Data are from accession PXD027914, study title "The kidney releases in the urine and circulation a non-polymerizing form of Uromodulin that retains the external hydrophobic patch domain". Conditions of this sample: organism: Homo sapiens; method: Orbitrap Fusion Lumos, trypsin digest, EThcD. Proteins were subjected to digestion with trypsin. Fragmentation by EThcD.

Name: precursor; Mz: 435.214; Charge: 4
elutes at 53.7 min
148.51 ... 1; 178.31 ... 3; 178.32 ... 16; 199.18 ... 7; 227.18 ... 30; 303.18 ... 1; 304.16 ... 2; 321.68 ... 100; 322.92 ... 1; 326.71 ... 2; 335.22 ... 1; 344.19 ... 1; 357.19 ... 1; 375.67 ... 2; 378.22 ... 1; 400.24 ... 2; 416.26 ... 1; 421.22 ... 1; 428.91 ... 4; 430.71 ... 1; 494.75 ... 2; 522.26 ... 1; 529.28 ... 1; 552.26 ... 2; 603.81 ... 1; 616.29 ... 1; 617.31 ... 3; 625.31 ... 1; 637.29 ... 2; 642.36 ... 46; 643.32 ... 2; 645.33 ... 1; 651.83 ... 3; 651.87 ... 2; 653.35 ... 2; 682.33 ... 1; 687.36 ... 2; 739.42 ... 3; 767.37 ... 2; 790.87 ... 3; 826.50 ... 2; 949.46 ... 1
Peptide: SDRYIDFANSSLGHR, probability 65%; SDRYIDFANSSIGHR, probability 20%
Leucine and isoleucine cannot be told apart here.
Precursor neutral mass: 1736.827 Da
Ion assignments for the first candidate:
  375.67 b6^2
  421.22 y8^2
  430.71 precursor-H2O^4
  494.75 y9^2
  552.26 y10^2
  637.29 c11^2
  682.33 z12^2
  767.37 c6
  790.87 c14^2